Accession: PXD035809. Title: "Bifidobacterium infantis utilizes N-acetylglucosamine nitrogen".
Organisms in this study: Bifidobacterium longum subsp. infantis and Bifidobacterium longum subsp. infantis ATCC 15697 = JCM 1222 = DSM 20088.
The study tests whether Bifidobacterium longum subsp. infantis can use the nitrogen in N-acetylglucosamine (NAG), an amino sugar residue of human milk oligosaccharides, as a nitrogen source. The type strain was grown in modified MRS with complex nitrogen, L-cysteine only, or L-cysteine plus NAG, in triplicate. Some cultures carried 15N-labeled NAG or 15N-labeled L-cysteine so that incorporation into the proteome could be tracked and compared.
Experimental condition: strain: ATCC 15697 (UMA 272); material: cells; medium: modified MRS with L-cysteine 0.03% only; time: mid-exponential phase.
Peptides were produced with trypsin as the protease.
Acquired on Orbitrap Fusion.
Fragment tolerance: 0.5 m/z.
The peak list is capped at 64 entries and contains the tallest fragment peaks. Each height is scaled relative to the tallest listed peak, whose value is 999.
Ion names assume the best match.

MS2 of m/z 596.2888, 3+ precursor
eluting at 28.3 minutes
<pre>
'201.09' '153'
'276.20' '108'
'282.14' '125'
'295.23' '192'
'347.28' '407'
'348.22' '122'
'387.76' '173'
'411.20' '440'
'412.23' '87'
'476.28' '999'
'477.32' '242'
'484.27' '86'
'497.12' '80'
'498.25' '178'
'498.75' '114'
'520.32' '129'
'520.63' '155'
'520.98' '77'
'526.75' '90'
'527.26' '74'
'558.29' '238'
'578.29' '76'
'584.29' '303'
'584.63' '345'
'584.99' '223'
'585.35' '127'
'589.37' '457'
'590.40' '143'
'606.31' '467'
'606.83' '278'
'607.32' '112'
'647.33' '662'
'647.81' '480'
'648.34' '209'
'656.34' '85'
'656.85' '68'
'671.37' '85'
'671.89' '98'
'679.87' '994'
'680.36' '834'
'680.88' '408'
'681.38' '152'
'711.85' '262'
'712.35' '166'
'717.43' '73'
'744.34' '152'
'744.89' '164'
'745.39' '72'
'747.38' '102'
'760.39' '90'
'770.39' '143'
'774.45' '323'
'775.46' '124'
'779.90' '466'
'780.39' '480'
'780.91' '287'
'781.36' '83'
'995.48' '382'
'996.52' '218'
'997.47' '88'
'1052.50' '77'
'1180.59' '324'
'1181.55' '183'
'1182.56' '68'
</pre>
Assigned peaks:
276.20 y2+
347.28 y3+
476.28 y4+
589.37 y5+
295.23 y5++
717.43 y6+
774.45 y7+
387.76 y7++
606.31 y11++
679.87 y12++
744.34 y13++
779.90 y14++
520.63 y14+++
770.39 b7+
656.34 b12++
282.14 b3-H2O+
411.20 b4-H2O+
558.29 b5-H2O+
498.25 b9-H2O++
1052.50 b10-H2O+
526.75 b10-H2O++
647.33 b12-H2O++
711.85 b13-H2O++
747.38 b14-H2O++
201.09 a2+
412.23 b4-H2O+ M+1
477.32 y4+ M+1
590.40 y5+ M+1
775.46 y7+ M+1
Proposed peptides:
#1 EVAEFGHGWGQLEATR (prob. 0.99)
Mass error: +0.6 ppm; Matched intensity: 53%; Cleavages seen: 11 of 15; Protein match: Fructose-6-phosphate phosphoketolase (Blon_1722, B7GSW8); Position in protein: 398-413; Neutral mass: 1785.845 Da; Stretches of unproven order: E1-V2, G6-H7, G8-W9, T15-R16